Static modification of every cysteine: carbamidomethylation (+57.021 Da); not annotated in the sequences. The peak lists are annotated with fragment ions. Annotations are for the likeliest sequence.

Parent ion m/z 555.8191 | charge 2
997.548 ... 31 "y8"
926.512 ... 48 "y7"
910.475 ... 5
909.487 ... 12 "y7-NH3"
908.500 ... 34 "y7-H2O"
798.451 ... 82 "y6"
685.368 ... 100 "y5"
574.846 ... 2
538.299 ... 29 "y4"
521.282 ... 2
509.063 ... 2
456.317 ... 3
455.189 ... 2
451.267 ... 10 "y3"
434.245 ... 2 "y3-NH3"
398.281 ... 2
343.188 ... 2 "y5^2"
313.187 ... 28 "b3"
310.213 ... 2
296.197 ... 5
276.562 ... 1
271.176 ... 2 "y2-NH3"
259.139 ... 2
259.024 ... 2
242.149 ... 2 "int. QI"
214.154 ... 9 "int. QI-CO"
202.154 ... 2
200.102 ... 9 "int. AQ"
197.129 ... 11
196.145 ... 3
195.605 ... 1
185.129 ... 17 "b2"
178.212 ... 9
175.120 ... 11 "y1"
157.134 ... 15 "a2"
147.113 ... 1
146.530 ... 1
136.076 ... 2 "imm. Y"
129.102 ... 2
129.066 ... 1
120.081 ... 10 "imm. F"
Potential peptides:
  LAQIFSYLR, near certain, 99%
Modifications: none
Molecular formula: C53H83N13O13
Theoretical neutral mass: 1109.6233 Da
Neutral mass: 1109.624 Da

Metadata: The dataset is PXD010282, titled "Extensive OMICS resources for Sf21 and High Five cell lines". Species listed for the study: Spodoptera frugiperda and Trichoplusia ni. Conditions of this sample: strain: High Five; material: cells; extract: tryptic peptides, high pH reversed-phase prefractionated; method: MaxQuant Andromeda peak list, HCD FTMS. Digestion protease: trypsin. These are deconvoluted peaks, so an ion of higher charge, the precursor included, can appear at its 1+ m/z.